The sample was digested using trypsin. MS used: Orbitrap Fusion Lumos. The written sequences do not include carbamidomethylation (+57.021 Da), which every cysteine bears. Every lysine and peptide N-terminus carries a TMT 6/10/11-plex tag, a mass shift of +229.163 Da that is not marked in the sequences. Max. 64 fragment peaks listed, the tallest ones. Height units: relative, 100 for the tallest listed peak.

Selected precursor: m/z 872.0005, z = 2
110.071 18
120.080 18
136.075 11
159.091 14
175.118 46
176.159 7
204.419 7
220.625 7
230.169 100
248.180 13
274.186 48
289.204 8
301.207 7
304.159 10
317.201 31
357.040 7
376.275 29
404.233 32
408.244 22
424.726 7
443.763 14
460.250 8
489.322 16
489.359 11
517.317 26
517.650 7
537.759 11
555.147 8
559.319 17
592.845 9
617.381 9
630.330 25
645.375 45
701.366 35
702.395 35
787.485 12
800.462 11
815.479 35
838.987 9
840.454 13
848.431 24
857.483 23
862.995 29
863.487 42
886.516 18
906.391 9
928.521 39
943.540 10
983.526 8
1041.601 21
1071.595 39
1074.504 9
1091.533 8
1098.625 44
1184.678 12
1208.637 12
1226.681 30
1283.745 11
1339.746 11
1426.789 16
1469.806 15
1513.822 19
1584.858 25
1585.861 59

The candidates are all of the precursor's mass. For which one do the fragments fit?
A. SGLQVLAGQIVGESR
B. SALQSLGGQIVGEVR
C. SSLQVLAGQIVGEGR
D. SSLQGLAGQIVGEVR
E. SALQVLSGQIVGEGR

The answer is D, SSLQGLAGQIVGEVR.

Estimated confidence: near certain
Labelled peaks: 175.12 -> y1, 230.17 -> whole tag, 274.19 -> y2, 289.20 -> a1, 317.20 -> b1, 404.23 -> b2, 460.25 -> y4, 489.32 -> a3, 517.32 -> b3, 559.32 -> y5, 617.38 -> a4, 645.38 -> b4, 702.40 -> b5, 787.49 -> a6, 800.46 -> y7, 815.48 -> b6, 840.45 -> y8-NH3, 857.48 -> y8, 863.00 -> parent-H2O^2+, 863.49 -> parent-NH3^2+, 886.52 -> b7, 928.52 -> y9, 943.54 -> b8, 1041.60 -> y10, 1071.60 -> b9, 1098.63 -> y11, 1184.68 -> b10, 1226.68 -> y12, 1283.75 -> b11, 1426.79 -> y14, 1469.81 -> b13